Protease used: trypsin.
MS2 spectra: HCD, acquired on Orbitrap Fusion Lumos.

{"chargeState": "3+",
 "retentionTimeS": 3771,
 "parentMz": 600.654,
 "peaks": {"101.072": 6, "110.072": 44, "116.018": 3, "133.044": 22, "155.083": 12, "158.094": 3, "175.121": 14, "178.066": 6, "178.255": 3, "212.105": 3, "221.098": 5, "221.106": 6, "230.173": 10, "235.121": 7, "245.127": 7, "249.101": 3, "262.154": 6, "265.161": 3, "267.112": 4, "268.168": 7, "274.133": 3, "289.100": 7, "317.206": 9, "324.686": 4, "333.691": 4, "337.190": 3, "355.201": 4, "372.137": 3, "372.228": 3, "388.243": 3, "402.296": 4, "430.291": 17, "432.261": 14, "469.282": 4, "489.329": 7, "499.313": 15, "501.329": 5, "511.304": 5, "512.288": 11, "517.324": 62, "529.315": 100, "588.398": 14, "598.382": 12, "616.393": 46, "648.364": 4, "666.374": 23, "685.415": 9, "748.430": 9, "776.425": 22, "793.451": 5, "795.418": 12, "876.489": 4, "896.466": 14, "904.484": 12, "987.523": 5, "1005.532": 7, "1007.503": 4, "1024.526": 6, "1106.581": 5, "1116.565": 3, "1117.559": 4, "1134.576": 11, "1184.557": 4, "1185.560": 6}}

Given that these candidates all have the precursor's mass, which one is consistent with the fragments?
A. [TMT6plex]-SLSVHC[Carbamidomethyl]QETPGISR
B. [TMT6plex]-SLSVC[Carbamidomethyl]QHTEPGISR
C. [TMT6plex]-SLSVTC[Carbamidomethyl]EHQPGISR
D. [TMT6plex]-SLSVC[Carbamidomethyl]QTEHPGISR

[TMT6plex]-SLSVC[Carbamidomethyl]QTEHPGISR, choice D. Looking at matched b and y ions, we get 10 for A, 14 for B, 10 for C and 19 for D.

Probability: 99%
Fragment annotation: {"imm(Q)": 101.072, "imm(H)": 110.072, "imm(C(cam))": 133.044, "PG internal": 155.083, "y1-NH3": 158.094, "y1": 175.121, "tag ion": 230.173, "HP internal": 235.121, "y2-NH3": 245.127, "EH-H2O internal": 249.101, "y2": 262.154, "y5^2+": 265.161, "EH internal": 267.112, "PGI internal": 268.168, "C[Carbamidomethyl]Q internal": 289.100, "b1": 317.206, "y6-H2O^2+": 324.686, "y6^2+": 333.691, "PGIS internal": 355.201, "a2": 402.296, "b2": 430.291, "y4": 432.261, "a3": 489.329, "b3-H2O": 499.313, "y5-H2O": 511.304, "y5-NH3": 512.288, "b3": 517.324, "y5": 529.315, "a4": 588.398, "b4-H2O": 598.382, "b4": 616.393, "y6-H2O": 648.364, "y6": 666.374, "a5": 748.430, "b5": 776.425, "y7": 795.418, "a6": 876.489, "y8": 896.466, "b6": 904.484, "b7-H2O": 987.523, "b7": 1005.532, "y9-NH3": 1007.503, "y9": 1024.526, "a8": 1106.581, "b8-H2O": 1116.565, "b8-NH3": 1117.559, "b8": 1134.576, "y10": 1184.557, "y10 isotope": 1185.560}